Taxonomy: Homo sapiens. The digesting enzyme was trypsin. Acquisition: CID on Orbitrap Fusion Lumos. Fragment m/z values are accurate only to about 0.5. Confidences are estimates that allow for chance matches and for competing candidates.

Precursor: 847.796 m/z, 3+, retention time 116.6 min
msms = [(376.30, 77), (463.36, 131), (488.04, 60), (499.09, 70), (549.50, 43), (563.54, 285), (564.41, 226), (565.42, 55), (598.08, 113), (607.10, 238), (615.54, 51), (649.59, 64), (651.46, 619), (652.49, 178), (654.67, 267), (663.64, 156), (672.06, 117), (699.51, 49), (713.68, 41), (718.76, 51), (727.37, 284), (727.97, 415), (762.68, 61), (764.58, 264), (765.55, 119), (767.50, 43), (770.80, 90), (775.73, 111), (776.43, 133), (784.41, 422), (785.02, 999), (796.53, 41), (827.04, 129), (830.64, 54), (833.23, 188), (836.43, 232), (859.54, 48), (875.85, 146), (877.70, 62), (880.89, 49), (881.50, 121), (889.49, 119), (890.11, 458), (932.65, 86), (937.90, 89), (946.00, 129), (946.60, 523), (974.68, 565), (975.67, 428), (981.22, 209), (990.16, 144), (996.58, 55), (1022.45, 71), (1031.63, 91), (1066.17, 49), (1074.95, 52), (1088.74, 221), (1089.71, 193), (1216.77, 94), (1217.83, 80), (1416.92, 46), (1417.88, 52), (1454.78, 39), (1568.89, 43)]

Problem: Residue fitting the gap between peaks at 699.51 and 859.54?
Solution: gap=160.03; residue=cysteine (C) with carbamidomethylation; residue mass=160.03

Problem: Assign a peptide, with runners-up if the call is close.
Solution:
* [TMT6plex]-EVLQC[Carbamidomethyl]HESLQNPLLSTSK[TMT6plex]	99%

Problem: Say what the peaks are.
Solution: y4 (651.46) | y7 (974.68) | y7 13C (975.67) | b11++ (784.41) | b7++ (563.54) | b10++ (727.37) | y5 (764.58) | b8++ (607.10) | y3 (564.41) | y8 (1088.74) | y8 13C (1089.71) | b12++ or y13-H2O++ (833.23) | y4 13C (652.49) | b9++ (663.64) | y2 (463.36) | b14++ (946.00) | y5 13C (765.55) | b13++ (889.49) | b11-H2O++ (775.73) | y9 (1216.77) | y9 13C (1217.83) | y1 (376.30) | y6 (877.70) | y7++ (488.04) | y3 13C (565.42) | b6 (996.58) | b4 (699.51) | b5 (859.54) | y11 (1416.92)

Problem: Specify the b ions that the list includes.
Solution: b4, b5, b6, b7, b8, b9, b10, b11, b13 and b14.

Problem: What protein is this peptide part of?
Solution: Zinc finger protein 106 (ZNF106, Q9H2Y7), residues 540 to 557.

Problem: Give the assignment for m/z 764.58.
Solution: The peak at m/z 764.58 is assigned to y5, which represents the last 5 residues (LSTSK), charge 1+.